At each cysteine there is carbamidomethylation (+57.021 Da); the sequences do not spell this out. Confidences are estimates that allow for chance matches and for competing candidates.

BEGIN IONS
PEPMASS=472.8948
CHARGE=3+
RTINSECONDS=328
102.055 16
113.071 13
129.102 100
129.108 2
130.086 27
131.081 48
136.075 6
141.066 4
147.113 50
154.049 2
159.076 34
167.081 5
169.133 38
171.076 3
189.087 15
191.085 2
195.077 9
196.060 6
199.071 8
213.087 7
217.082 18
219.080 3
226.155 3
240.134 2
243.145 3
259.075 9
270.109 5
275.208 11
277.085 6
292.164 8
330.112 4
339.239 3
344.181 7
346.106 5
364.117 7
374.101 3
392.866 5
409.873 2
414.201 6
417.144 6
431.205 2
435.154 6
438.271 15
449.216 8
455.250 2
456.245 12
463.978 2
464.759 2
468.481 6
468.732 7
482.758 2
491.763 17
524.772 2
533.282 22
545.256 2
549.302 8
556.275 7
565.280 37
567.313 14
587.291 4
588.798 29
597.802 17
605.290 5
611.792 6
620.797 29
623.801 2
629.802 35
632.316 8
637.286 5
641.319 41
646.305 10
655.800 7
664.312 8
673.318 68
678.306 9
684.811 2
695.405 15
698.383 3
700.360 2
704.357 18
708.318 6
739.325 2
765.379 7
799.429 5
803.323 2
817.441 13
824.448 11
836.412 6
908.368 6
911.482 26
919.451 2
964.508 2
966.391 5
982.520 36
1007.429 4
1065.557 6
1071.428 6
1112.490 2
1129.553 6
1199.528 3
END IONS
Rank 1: ASEM[Oxidation]ASEKEYKK
Chance of being right: 0.99
Alternatives: none in contention
Mods: oxidation on M4 | Precursor error: +1.6 ppm | Share of listed intensity explained: 72% | Bond coverage: 11 of 11 | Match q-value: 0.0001 | Organism: Homo sapiens
Fragment matches:
| m/z | ion |
|---|---|
| 147.113 | y1 +K |
| 275.208 | y2 +K |
| 438.271 | y3 +Y |
| 567.313 | y4 +E |
| 695.405 | y5 +K |
| 824.448 | y6 +E |
| 911.482 | y7 +S |
| 456.245 | y7++ |
| 982.520 | y8 +A |
| 491.763 | y8++ |
| 1129.553 | y9 +M[Oxidation] |
| 565.280 | y9++ |
| 629.802 | y10++ +E |
| 673.318 | y11++ +S |
| 449.216 | y11+++ |
| 159.076 | b2 +AS |
| 435.154 | b4 +EM[Oxidation] |
| 129.102 | y1-H2O |
| 130.086 | y1-NH3 |
| 549.302 | y4-H2O |
| 964.508 | y8-H2O |
| 482.758 | y8-H2O++ |
| 1065.557 | y9-CH4SO |
| 533.282 | y9-CH4SO++ |
| 556.275 | y9-H2O++ |
| 597.802 | y10-CH4SO++ |
| 620.797 | y10-H2O++ |
| 641.319 | y11-CH4SO++ |
| 664.312 | y11-H2O++ |
| 141.066 | b2-H2O |
| 270.109 | b3-H2O |
| 417.144 | b4-H2O |
| 131.081 | a2 |
| 189.087 | internal SE-CO |
| 191.085 | internal M[Oxidation]A-CO |
| 199.071 | internal SE-H2O |
| 217.082 | internal SE |
| 219.080 | internal M[Oxidation]A |
| 259.075 | internal EM[Oxidation]-H2O |
| 277.085 | internal EM[Oxidation] |
| 292.164 | internal YK |
| 346.106 | internal SEM[Oxidation]-H2O |
| 364.117 | internal SEM[Oxidation] |
| 102.055 | imm. E |
| 136.075 | imm. Y |

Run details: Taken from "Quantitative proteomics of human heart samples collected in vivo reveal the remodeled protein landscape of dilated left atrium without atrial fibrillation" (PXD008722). The sample under study is from Homo sapiens. Sample conditions: material: right atrium biopsy; clinical group: mitral valve regurgitation; fraction: 6. Digestion enzyme: trypsin. How were the spectra acquired? On Q Exactive, using HCD.